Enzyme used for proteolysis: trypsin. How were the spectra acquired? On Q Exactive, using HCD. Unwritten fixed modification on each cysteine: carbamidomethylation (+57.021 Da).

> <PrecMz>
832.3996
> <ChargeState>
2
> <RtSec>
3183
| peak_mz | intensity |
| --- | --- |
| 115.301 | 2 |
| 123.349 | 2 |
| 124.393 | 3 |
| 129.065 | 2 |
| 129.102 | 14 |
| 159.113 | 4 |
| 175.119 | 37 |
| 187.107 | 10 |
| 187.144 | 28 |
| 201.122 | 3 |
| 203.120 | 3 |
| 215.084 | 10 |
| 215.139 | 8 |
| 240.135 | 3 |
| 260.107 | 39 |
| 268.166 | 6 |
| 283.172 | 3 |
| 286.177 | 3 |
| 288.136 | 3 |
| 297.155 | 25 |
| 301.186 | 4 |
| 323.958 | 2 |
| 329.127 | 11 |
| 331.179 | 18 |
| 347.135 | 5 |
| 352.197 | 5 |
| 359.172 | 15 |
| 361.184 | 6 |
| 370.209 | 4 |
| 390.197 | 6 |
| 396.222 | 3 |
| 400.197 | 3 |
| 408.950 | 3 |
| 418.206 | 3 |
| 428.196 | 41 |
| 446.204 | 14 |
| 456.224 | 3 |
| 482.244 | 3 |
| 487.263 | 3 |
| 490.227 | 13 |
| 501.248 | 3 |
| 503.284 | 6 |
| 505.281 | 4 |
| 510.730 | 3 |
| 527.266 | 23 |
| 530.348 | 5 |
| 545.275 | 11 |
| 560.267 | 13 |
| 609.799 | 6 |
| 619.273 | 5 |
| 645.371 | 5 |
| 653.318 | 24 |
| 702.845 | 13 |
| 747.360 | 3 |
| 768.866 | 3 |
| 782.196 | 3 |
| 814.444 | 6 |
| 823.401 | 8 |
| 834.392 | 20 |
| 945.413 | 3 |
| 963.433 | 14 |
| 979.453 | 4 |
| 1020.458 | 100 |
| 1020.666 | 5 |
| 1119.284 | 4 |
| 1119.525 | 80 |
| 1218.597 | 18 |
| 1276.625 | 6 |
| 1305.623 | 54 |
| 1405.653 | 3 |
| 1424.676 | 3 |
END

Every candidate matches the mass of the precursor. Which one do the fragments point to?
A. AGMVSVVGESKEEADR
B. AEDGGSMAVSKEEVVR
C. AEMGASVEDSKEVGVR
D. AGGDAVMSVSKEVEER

A

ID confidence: 0.99
Fragment annotation:
- 129.07: b2
- 159.11: int(VS-CO)
- 175.12: y1
- 187.11: int(VS)
- 260.11: b3
- 268.17: int(VSV-H2O)
- 286.18: int(VSV)
- 288.14: int(GMV)
- 331.18: a4
- 359.17: b4
- 361.18: y3
- 428.20: b5-H2O
- 446.20: b5
- 490.23: y4
- 510.73: y9++
- 527.27: b6-H2O
- 545.28: b6
- 560.27: y10++
- 609.80: y11++
- 619.27: y5
- 653.32: y12++
- 702.85: y13++
- 747.36: y6
- 823.40: precursor-H2O++
- 834.39: y7
- 945.41: y8-H2O
- 963.43: y8
- 1020.46: y9
- 1119.53: y10
- 1218.60: y11
- 1305.62: y12